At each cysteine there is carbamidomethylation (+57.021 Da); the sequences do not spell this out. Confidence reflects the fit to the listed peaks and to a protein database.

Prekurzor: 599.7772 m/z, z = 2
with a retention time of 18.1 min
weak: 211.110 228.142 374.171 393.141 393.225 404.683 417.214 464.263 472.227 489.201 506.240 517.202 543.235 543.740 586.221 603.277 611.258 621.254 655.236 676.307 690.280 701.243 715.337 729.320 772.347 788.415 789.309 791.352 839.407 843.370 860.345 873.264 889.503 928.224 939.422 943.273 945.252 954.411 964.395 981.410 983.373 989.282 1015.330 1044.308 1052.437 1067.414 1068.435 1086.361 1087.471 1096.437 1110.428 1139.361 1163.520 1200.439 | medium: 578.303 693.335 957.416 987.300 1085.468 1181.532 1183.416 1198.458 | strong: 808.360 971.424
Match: LNYDDNAAFR
Est. probability: 99%
Lower-ranked matches: none
Mods: none; Chemical formula: C52H75N15O18; Theoretical neutral mass: 1197.5415 Da; Precursor mass error: -1.3 ppm; Matched intensity: 57%; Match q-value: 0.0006; Order taken from the database: A8-R10
Marked peaks: 211.110 [b2-NH3]; 374.171 [b3-NH3]; 393.141 [int NYD]; 393.225 [y3]; 404.683 [y7++]; 464.263 [y4]; 489.201 [b4-NH3]; 543.235 [y9++]; 578.303 [y5]; 621.254 [b5]; 676.307 [y6-NH3]; 693.335 [y6]; 789.309 [b7-NH3]; 808.360 [y7]; 860.345 [b8-NH3]; 971.424 [y8]; 1068.435 [y9-NH3]; 1085.468 [y9]

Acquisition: Species: Phytophthora nicotianae. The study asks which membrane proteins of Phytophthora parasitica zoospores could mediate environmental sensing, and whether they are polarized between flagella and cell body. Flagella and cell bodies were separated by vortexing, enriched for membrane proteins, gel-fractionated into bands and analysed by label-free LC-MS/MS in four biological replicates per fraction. Recorded for this sample: material: zoospore cell body membrane fraction; time: zoospore stage; medium: V8 liquid medium, then 2% water agar for 7 days, zoospores released in water; extract: membrane-enriched (Mem-PER), SDS-PAGE gel band in-gel tryptic digest. Peptides were generated by digestion with trypsin. Instrument: timsTOF Pro.